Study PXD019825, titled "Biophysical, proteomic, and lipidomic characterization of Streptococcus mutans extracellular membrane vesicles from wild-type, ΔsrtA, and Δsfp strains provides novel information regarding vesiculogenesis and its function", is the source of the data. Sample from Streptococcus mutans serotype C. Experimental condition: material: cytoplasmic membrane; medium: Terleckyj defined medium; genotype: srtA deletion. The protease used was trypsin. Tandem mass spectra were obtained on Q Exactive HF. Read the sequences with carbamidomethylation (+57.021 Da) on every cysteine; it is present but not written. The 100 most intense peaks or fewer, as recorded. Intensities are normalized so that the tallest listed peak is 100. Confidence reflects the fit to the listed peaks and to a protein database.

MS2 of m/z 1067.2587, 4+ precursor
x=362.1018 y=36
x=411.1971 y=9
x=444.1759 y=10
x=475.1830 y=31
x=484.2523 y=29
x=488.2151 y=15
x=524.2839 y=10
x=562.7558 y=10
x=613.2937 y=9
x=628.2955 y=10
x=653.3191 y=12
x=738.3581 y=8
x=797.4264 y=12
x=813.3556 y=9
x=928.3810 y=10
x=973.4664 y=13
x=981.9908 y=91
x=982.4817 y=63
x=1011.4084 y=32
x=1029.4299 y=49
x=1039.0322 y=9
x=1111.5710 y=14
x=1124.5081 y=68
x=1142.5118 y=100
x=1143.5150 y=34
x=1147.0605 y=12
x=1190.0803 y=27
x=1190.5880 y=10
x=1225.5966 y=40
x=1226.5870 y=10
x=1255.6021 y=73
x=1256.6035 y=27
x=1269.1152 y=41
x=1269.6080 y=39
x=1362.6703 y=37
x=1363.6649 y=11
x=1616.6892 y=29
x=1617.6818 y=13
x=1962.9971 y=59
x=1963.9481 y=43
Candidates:
1. SVSHIECDTIIMDDISASDTIPFNEIHNSQVALEHEAK: 90%
Mods: only the fixed ones
Formula: C181H285N49O66S2
Calculated monoisotopic mass: 4264.9893 Da
Share of listed intensity explained: 82%
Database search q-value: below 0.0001
Organism: Streptococcus mutans
Order taken from the database: S1-H4, M12-D14, S16-A17, S18-I21, P22-I26, S29-V31, A32-L33, H35-K38
Peak annotations: int(MDD) 362.1018, b4 411.1971, int(IMDD) 475.1830, y4 484.2523, int(PFNE) 488.2151, b5 524.2839, b10-H2O²⁺ 562.7558, y5 613.2937, b11²⁺ 628.2955, b6 653.3191, int(PFNEIH) 738.3581, y7 797.4264, b7 813.3556, b8 928.3810, y17-NH3²⁺ 973.4664, y17²⁺ 981.9908, b9-H2O 1011.4084, b9 1029.4299, y10 1111.5710, b10-H2O 1124.5081, b10 1142.5118, b10+i 1143.5150, y21²⁺ 1190.0803, y21²⁺+i 1190.5880, y11 1225.5966, b11 1255.6021, b11+i 1256.6035, y23²⁺ 1269.1152, y23²⁺+i 1269.6080, y12 1362.6703, y12+i 1363.6649, b14 1616.6892, b14+i 1617.6818